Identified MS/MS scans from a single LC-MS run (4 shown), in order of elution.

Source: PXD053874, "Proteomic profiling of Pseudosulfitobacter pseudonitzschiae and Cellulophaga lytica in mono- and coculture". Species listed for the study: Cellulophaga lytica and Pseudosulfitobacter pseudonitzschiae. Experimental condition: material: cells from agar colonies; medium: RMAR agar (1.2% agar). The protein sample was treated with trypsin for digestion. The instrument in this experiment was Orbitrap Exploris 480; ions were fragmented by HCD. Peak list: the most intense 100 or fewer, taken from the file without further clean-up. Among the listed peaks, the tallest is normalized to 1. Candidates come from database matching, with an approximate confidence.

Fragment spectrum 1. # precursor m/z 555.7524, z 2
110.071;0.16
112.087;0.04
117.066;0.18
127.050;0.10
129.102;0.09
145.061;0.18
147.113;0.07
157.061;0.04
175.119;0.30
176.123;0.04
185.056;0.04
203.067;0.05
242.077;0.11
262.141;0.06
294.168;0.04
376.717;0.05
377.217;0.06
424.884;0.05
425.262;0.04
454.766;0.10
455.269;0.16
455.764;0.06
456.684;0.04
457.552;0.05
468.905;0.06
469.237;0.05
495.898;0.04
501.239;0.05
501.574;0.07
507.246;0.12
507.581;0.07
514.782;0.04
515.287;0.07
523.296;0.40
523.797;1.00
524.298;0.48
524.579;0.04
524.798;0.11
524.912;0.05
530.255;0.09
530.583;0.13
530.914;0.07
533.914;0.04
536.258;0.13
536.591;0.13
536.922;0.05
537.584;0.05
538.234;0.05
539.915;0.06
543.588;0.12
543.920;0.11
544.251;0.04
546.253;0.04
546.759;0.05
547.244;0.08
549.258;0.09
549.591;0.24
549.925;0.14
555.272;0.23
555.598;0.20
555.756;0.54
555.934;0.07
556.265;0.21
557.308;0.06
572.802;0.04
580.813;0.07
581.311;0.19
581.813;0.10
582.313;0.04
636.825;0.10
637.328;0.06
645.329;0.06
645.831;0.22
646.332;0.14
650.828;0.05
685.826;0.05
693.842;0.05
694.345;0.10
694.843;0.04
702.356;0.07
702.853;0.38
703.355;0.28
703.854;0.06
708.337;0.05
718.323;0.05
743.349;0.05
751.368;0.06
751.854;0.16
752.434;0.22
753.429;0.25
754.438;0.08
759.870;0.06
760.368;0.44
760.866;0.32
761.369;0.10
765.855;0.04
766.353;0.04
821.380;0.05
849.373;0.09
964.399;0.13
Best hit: NFRNEGMDK
Est. probability: 90%
Formula: C45H71N15O16S
Error: -1.9 ppm
Protein: Lysine--tRNA ligase (lysS, F0RBA9)
Protein's organism: Cellulophaga lytica
Interpreted peaks: 147.11 (y1) | 262.14 (y2) | 718.32 (b6) | 849.37 (b7) | 964.40 (b8) | 129.10 (y1-18) | 546.76 (precursor-18^2) | 547.24 (precursor-17^2) | 555.76 (precursor^2) | 112.09 (imm(R-17))

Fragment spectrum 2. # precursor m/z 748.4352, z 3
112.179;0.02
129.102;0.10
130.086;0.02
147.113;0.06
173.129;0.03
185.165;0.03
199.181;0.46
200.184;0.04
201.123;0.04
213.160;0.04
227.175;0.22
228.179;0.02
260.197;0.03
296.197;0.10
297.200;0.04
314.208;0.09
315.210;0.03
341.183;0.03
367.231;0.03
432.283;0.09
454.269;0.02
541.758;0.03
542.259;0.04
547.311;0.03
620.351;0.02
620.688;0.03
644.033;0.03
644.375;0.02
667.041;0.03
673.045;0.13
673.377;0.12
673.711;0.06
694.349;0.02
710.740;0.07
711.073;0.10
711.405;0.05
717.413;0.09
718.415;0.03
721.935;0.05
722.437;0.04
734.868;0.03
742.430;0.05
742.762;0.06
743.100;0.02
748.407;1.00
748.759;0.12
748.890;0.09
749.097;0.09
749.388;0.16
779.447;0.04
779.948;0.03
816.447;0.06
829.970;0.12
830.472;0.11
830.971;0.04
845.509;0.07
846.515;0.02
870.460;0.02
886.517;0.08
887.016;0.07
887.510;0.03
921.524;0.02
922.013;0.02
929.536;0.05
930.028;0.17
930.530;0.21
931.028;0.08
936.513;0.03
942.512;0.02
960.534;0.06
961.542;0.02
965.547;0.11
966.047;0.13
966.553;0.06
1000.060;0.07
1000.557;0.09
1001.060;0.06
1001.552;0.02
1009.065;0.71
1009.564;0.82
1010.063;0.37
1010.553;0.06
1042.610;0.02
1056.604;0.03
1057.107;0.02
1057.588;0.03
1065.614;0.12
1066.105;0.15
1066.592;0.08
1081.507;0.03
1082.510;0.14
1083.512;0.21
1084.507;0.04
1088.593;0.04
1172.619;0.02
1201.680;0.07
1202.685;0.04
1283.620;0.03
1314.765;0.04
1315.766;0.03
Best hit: ILSASLTDKILQDKGIDATIK
Est. probability: 99%
Formula: C99H175N25O33
Error: +2.4 ppm
Protein: Band 7 protein (Celly_2960, F0RCP5)
Protein's organism: Cellulophaga lytica
Interpreted peaks: 147.11 (y1) | 260.20 (y2) | 432.28 (y4) | 547.31 (y5) | 717.41 (y7) | 845.51 (y8) | 960.53 (y9) | 1088.59 (y10) | 1201.68 (y11) | 1314.77 (y12) | 721.94 (y13^2) | 779.45 (y14^2) | 829.97 (y15^2) | 886.52 (y16^2) | 930.03 (y17^2) | 965.55 (y18^2) | 644.03 (y18^3) | 1009.07 (y19^2) | 673.05 (y19^3) | 1065.61 (y20^2) | 710.74 (y20^3) | 227.18 (b2) | 314.21 (b3) | 929.54 (b9) | 1042.61 (b10) | 129.10 (y1-18) | 130.09 (y1-17) | 1000.06 (y19-18^2) | 1056.60 (y20-18^2) | 296.20 (b3-18) | 367.23 (b4-18) | 454.27 (b5-18) | 199.18 (a2) | 742.43 (precursor-18^3) | 173.13 (int(LS-28)) | 201.12 (int(LS)) | 200.18 (a2 iso1) | 228.18 (b2 iso1) | 297.20 (b3-18 iso1) | 315.21 (b3 iso1) | 673.38 (y19^3 iso1) | 673.71 (y19^3 iso2) | 711.07 (y20^3 iso1) | 711.41 (y20^3 iso2) | 718.42 (y7 iso1) | 722.44 (y13^2 iso1) | 742.76 (precursor-18^3 iso1) | 743.10 (precursor-18^3 iso2) | 779.95 (y14^2 iso1) | 830.47 (y15^2 iso1) | 830.97 (y15^2 iso2) | 846.52 (y8 iso1) | 887.02 (y16^2 iso1) | 930.53 (y17^2 iso1) | 931.03 (y17^2 iso2) | 961.54 (y9 iso1) | 966.05 (y18^2 iso1) | 966.55 (y18^2 iso2) | 1000.56 (y19-18^2 iso1) | 1001.06 (y19-18^2 iso2) | 1009.56 (y19^2 iso1) | 1010.06 (y19^2 iso2) | 1057.11 (y20-18^2 iso1) | 1202.69 (y11 iso1) | 1315.77 (y12 iso1)

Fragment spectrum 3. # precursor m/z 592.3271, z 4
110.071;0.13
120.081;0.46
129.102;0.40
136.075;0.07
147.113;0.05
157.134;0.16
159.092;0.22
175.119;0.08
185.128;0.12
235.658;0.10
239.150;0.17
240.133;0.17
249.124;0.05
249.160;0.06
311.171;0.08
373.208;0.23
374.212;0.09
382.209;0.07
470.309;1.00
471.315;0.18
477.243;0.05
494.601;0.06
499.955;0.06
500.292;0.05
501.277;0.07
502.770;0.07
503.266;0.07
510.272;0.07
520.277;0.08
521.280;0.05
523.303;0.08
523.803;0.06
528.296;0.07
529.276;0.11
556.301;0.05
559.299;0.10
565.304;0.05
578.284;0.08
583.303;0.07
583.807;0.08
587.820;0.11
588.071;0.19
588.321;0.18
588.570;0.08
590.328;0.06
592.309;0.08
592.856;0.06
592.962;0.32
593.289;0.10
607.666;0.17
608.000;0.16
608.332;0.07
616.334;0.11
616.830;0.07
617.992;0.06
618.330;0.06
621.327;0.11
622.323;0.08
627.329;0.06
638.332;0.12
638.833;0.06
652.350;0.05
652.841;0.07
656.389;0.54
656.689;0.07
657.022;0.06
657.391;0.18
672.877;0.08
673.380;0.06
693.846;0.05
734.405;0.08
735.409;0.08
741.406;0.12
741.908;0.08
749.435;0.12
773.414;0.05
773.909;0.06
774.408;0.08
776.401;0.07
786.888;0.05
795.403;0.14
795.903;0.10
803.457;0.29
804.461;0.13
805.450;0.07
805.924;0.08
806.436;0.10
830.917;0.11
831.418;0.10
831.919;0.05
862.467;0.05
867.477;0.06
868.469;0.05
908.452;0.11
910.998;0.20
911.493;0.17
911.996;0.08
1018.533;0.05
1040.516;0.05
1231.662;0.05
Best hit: QKAAFPLEHIADNKFWPVVR
Est. probability: 99%
Formula: C112H168N30O27
Error: +4.1 ppm
Protein: Glycine dehydrogenase (decarboxylating) (gcvP, F0RED0)
Protein's organism: Cellulophaga lytica
Interpreted peaks: 175.12 (y1) | 470.31 (y4) | 235.66 (y4^2) | 656.39 (y5) | 803.46 (y6) | 523.30 (y8^2) | 1231.66 (y10) | 616.33 (y10^2) | 672.88 (y11^2) | 741.41 (y12^2) | 494.60 (y12^3) | 805.92 (y13^2) | 862.47 (y14^2) | 911.00 (y15^2) | 607.67 (y15^3) | 656.69 (y16^3) | 239.15 (b2-18) | 240.13 (b2-17) | 120.08 (b2-18^2) | 311.17 (b3-17) | 382.21 (b4-17) | 528.30 (b5-18) | 529.28 (b5-17) | 867.48 (b8-18) | 502.77 (b9-18^2) | 503.27 (b9-17^2) | 652.35 (b12-18^2) | 652.84 (b12-17^2) | 773.41 (b14-18^2) | 773.91 (b14-17^2) | 587.82 (precursor-18^4) | 588.07 (precursor-17^4) | 477.24 (int(PLEH)) | 590.33 (int(PLEHI)) | 110.07 (imm(H)) | 159.09 (imm(W)) | 471.32 (y4 iso1) | 523.80 (y8^2 iso1) | 588.32 (precursor-17^4 iso1) | 588.57 (precursor-17^4 iso2) | 608.00 (y15^3 iso1) | 608.33 (y15^3 iso2) | 657.02 (y16^3 iso1) | 657.39 (y5 iso1) | 673.38 (y11^2 iso1) | 741.91 (y12^2 iso1) | 774.41 (b14-17^2 iso1) | 804.46 (y6 iso1) | 911.49 (y15^2 iso1) | 912.00 (y15^2 iso2)
Probable co-eluting peptide: LAWQHFNAAITFPEK/3 at m/z 591.65, with 147.11 (y1) | 185.13 (b2) | 373.21 (y3) | 520.28 (y4) | 621.33 (y5) | 734.41 (y6) | 805.45 (y7)

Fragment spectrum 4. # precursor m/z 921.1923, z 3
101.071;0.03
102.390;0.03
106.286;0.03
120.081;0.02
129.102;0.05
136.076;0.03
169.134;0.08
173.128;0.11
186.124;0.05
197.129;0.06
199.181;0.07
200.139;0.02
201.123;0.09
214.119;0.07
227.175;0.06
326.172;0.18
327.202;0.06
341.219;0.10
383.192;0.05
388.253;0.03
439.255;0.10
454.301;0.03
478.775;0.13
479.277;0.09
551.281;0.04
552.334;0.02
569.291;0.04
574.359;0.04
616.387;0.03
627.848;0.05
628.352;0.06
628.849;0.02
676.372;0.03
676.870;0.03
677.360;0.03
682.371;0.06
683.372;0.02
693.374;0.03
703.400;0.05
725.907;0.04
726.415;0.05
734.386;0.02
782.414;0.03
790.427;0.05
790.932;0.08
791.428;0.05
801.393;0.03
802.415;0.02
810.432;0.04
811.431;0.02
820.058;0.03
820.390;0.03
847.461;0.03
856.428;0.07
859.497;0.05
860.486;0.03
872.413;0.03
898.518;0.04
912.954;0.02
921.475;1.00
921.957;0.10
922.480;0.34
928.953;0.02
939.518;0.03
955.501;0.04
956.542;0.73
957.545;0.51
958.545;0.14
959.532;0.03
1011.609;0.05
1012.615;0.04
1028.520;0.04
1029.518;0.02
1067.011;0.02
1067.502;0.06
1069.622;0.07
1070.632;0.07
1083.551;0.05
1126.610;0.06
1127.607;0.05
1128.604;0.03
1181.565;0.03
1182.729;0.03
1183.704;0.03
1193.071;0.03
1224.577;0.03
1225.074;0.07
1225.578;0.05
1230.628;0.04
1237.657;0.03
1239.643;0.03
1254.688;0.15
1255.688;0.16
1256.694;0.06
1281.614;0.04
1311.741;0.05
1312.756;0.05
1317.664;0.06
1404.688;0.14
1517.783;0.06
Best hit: ILNIGKQMIDQPVELLPGVESVLQK
Est. probability: 99%
Formula: C124H213N31O37S
Error: +3.3 ppm
Protein: Haloacid dehalogenase domain protein hydrolase (Celly_2579, F0RIQ2)
Protein's organism: Cellulophaga lytica
Interpreted peaks: 388.25 (y3) | 574.36 (y5) | 703.40 (y6) | 859.50 (y8) | 956.54 (y9) | 478.78 (y9^2) | 1069.62 (y10) | 1182.73 (y11) | 1311.74 (y12) | 227.18 (b2) | 341.22 (b3) | 454.30 (b4) | 898.52 (b8) | 1011.61 (b9) | 1126.61 (b10) | 1254.69 (b11) | 627.85 (b11^2) | 676.37 (b12^2) | 725.91 (b13^2) | 790.43 (b14^2) | 129.10 (y1-18) | 939.52 (y9-17) | 1237.66 (b11-17) | 199.18 (a2) | 326.17 (int(PVE)) | 383.19 (int(PGVE)) | 439.26 (int(PVEL)) | 569.29 (int(PGVESV)) | 101.07 (imm(Q)) | 479.28 (y9^2 iso1) | 628.35 (b11^2 iso1) | 628.85 (b11^2 iso2) | 676.87 (b12^2 iso1) | 726.42 (b13^2 iso1) | 790.93 (b14^2 iso1) | 791.43 (b14^2 iso2) | 957.55 (y9 iso1) | 958.55 (y9 iso2) | 1012.62 (b9 iso1) | 1070.63 (y10 iso1) | 1127.61 (b10 iso1) | 1128.60 (b10 iso2) | 1255.69 (b11 iso1) | 1256.69 (b11 iso2)